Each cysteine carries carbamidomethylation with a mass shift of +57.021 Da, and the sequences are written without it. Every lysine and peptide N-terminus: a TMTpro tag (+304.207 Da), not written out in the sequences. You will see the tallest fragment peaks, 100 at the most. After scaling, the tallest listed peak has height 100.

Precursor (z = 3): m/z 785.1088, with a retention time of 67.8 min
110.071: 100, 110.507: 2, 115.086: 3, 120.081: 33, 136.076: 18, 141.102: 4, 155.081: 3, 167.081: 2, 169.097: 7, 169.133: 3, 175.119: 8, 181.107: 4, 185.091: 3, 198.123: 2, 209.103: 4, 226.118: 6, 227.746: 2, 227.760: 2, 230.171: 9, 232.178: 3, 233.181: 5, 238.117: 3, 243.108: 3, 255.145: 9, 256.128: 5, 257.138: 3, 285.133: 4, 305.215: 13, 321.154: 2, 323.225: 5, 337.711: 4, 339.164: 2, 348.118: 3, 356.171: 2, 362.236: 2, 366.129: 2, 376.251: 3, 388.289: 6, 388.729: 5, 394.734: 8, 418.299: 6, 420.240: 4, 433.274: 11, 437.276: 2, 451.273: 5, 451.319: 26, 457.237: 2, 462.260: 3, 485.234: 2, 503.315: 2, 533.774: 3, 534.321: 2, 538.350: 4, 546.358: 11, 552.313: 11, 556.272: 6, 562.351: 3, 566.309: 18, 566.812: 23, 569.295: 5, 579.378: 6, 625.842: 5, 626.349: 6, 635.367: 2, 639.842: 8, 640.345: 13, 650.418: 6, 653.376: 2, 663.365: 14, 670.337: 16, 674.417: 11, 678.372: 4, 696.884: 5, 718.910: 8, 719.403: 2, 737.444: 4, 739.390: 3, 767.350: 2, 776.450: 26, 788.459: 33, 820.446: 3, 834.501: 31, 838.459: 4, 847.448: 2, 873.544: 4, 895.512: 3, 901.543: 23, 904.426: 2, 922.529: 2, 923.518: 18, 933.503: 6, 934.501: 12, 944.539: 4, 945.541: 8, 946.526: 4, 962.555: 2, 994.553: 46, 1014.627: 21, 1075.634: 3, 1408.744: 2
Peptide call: QTELFAHFIQPSAQK
Confidence: 0.99
Mods: only the fixed ones
Formula: C96[13C]14H171N23[15N]4O29
Theoretical neutral mass: 2352.3087 Da
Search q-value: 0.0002
From protein: SWI/SNF-related matrix-associated actin-dependent regulator of chromatin subfamily A member 1 (SMARCA1, P28370)
Measured neutral mass: 2352.305 Da
Order not shown by the fragments: none
Ion assignments: [(110.071, "H immonium"), (120.081, "F immonium"), (167.081, "int. PS-H2O"), (181.107, "int. AH-CO"), (185.091, "int. PS"), (198.123, "int. QP-CO"), (209.103, "int. AH"), (226.118, "int. QP"), (238.117, "int. PSA-H2O"), (256.128, "int. PSA"), (257.138, "int. HF-CO"), (285.133, "int. HF"), (305.215, "whole tag"), (356.171, "int. FAH"), (433.274, "b1"), (451.319, "y1"), (534.321, "b2"), (562.351, "y2-NH3"), (566.309, "b7 2+"), (566.812, "b7 2+ isotope"), (579.378, "y2"), (635.367, "a3"), (639.842, "b8 2+"), (650.418, "y3"), (663.365, "b3"), (737.444, "y4"), (776.450, "b4"), (834.501, "y5"), (923.518, "b5"), (944.539, "y6-H2O"), (945.541, "y6-NH3"), (962.555, "y6"), (994.553, "b6"), (1075.634, "y7")]

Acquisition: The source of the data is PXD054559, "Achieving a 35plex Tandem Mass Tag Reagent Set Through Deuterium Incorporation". Source species: Homo sapiens. Digestion: trypsin. Fragmented using HCD.